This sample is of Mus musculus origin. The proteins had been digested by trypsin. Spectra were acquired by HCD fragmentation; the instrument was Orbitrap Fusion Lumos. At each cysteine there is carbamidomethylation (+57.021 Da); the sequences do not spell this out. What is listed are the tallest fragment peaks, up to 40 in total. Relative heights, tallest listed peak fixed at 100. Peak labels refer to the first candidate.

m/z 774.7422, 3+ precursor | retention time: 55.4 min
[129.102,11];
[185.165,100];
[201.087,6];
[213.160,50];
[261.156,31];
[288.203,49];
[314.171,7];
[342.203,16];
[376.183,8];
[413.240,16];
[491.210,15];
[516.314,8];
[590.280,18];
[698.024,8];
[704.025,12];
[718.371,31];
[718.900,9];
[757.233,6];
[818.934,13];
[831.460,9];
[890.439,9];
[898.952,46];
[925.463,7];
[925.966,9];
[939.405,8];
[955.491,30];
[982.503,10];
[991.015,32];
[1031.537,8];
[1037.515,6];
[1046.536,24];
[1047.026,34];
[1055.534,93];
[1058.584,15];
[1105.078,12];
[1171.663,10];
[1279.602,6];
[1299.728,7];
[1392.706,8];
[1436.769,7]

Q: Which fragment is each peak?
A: 261.156 y2, 376.183 y3, 491.210 y4, 590.280 y5, 718.371 y6, 831.460 y7, 1058.584 y9, 1171.663 y10, 1299.728 y11, 718.900 y12(2+), 818.934 y14(2+), 898.952 y15(2+), 955.491 y16(2+), 991.015 y17(2+), 1055.534 y18(2+), 704.025 y18(3+), 1105.078 y19(2+), 213.160 b2, 342.203 b3, 413.240 b4, 1031.537 b18(2+), 129.102 y1-H2O, 890.439 y15-NH3(2+), 982.503 y17-NH3(2+), 1046.536 y18-H2O(2+), 1047.026 y18-NH3(2+), 185.165 a2, 201.087 internal-EA, 314.171 internal-EAL

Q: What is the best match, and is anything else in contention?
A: LVEALCAEHQINLIKVDDNK
Certainty: 99%